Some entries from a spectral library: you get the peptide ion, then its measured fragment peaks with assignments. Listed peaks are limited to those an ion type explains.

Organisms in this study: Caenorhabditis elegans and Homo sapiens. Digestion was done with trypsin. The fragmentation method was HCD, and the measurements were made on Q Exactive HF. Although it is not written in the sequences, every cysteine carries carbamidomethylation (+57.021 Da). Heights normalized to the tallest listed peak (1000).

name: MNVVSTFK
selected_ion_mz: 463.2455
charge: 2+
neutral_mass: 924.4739
mz: [794.441, 680.404, 581.332, 482.261, 395.226, 313.187, 294.181, 246.091, 229.064, 218.096, 147.113, 130.087, 129.102, 120.081, 104.053, 101.108, 87.056, 84.081, 74.061, 72.081]
I: [95, 135, 149, 251, 86, 59, 201, 382, 100, 41, 704, 386, 551, 1000, 801, 44, 117, 407, 162, 520]
annotation: ["y7", "y6", "y5", "y4", "y3", "int. NVV", "y2", "b2", "b2-NH3", "a2", "y1", "y1-NH3", "y1-H2O", "imm. F", "imm. M", "imm. K", "imm. N", "imm. K-NH3", "imm. T", "imm. V"]
Match confidence: confident, 99%

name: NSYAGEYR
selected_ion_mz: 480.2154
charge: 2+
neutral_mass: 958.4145
mz: [845.376, 758.349, 595.283, 524.248, 365.146, 348.117, 347.135, 338.182, 321.156, 258.108, 202.083, 184.073, 175.119, 174.088, 158.092, 136.076, 112.088, 102.055, 87.056, 84.045]
I: [87, 198, 531, 294, 103, 42, 41, 363, 76, 45, 264, 40, 447, 312, 203, 1000, 70, 61, 244, 54]
annotation: ["y7", "y6", "y5", "y4", "b3", "b3-NH3", "b3-H2O", "y2", "y2-NH3", "int. AGE", "b2", "b2-H2O", "y1", "a2", "y1-NH3", "imm. Y", "imm. R-NH3", "imm. E", "a1", "imm. E-H2O"]
Match confidence: confident, 99%

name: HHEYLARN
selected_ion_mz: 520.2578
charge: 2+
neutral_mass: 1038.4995
mz: [902.448, 885.422, 765.391, 748.364, 747.379, 636.348, 619.321, 567.236, 543.258, 511.746, 511.254, 473.286, 456.252, 454.229, 451.728, 445.719, 443.215, 430.173, 412.162, 406.200, 388.188, 386.157, 367.173, 360.199, 343.174, 293.115, 275.125, 272.135, 267.109, 249.098, 247.130, 239.114, 185.129, 136.076, 133.061, 112.088, 110.072, 102.056, 87.056, 86.097, 84.045]
I: [124, 35, 296, 85, 21, 178, 42, 13, 16, 28, 22, 38, 15, 24, 269, 26, 88, 18, 20, 18, 18, 93, 15, 36, 15, 20, 284, 39, 132, 34, 105, 59, 13, 20, 33, 23, 1000, 29, 26, 68, 24]
annotation: ["y7", "y7-NH3", "y6", "y6-NH3", "y6-H2O", "y5", "y5-NH3", "b4", "int. HEYL", "precursor-NH3++", "precursor-H2O++", "y4", "y4-NH3", "b7++", "y7++", "b7-NH3++", "y7-NH3++", "int. HEY", "int. HEY-H2O", "int. EYL", "int. EYL-H2O", "b3-H2O", "b6-H2O++", "y3", "y3-NH3", "int. EY", "b2", "y2-NH3", "int. HE", "int. HE-H2O", "a2", "int. HE-CO", "int. LA", "imm. Y", "y1", "imm. R-NH3", "imm. H", "imm. E", "imm. N", "imm. L/I", "imm. E-H2O"]
Match confidence: confident, 99%

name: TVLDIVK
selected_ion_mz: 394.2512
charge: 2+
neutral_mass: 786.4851
mz: [587.377, 474.294, 441.273, 359.267, 342.203, 328.186, 314.208, 296.198, 246.181, 229.117, 228.171, 213.160, 201.124, 185.165, 183.113, 173.129, 147.113, 130.086, 129.103, 101.108, 88.040, 86.097, 84.081, 74.061, 72.081]
I: [185, 61, 22, 57, 176, 45, 36, 14, 191, 117, 26, 23, 341, 60, 43, 1000, 283, 111, 205, 14, 19, 732, 146, 125, 385]
annotation: ["y5", "y4", "int. VLDI", "y3", "int. LDI", "int. VLD", "b3", "b3-H2O", "y2", "int. LD", "y2-H2O", "int. VL", "b2", "int. VL-CO", "b2-H2O", "a2", "y1", "y1-NH3", "y1-H2O", "imm. K", "imm. D", "imm. L/I", "imm. K-NH3", "a1", "imm. V"]
Match confidence: confident, 98%

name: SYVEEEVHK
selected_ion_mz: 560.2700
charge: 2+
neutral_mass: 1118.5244
mz: [869.438, 770.371, 752.352, 641.326, 487.203, 383.239, 350.172, 284.172, 266.161, 251.103, 223.108, 147.113, 136.076, 130.087, 129.103, 110.072, 102.055, 84.081, 84.045]
I: [157, 159, 56, 78, 34, 48, 38, 230, 104, 315, 1000, 525, 205, 188, 350, 251, 75, 164, 70]
annotation: ["y7", "y6", "y6-H2O", "y5", "int. VEEE", "y3", "b3", "y2", "y2-H2O", "b2", "a2", "y1", "imm. Y", "y1-NH3", "y1-H2O", "imm. H", "imm. E", "imm. K-NH3", "imm. E-H2O"]
Match confidence: confident, 99%